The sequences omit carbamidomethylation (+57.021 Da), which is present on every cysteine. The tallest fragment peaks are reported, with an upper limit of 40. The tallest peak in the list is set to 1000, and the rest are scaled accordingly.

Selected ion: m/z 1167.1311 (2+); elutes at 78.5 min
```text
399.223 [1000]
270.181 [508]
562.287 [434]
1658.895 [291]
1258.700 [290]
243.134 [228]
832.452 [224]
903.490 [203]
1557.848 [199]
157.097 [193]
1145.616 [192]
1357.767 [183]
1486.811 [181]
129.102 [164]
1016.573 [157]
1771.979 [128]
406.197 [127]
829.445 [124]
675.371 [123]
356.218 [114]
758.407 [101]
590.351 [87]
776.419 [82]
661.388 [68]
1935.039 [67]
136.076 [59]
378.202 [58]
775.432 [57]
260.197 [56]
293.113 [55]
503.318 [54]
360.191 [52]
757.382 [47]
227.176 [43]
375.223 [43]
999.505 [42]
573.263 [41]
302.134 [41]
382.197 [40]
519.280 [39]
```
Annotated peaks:
260.20	y2 +LK
375.22	y3 +D
503.32	y4 +K
590.35	y5 +S
661.39	y6 +A
775.43	y7 +N
832.45	y8 +G
903.49	y9 +A
1016.57	y10 +L
1145.62	y11 +E
1258.70	y12 +L
1357.77	y13 +V
1486.81	y14 +E
1557.85	y15 +A
1658.90	y16 +T
1771.98	y17 +L
1935.04	y18 +Y
157.10	b1 +[Carbamyl]-I
270.18	b2 +L
399.22	b3 +E
562.29	b4 +Y
675.37	b5 +L
776.42	b6 +T
758.41	b6-H2O
829.45	b7-H2O
129.10	a1
243.13	int LE
293.11	int EY
302.13	int TAE
356.22	int LEL
360.19	int YLT-H2O
378.20	int YLT
406.20	int LEY
519.28	int LEYL
136.08	immonium Y
Likeliest peptide: [Carbamyl]-ILEYLTAEVLELAGNASKDLK
ID confidence: 99%
Also possible: none close
Chemical formula: C104H173N25O35
Monoisotopic mass: 2332.2526 Da
Mass error: -2.1 ppm
Explained intensity: 97%
Order taken from the database: L20-K21

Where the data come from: In terms of species, the sample is from Homo sapiens. Sample conditions: clinical group: histologically normal; time: adult; material: natural killer cells; extract: basic reversed-phase peptide fractionation; method: basic reversed-phase fractionation, LTQ Orbitrap Elite; fraction: 01. Method used for fragmentation: HCD.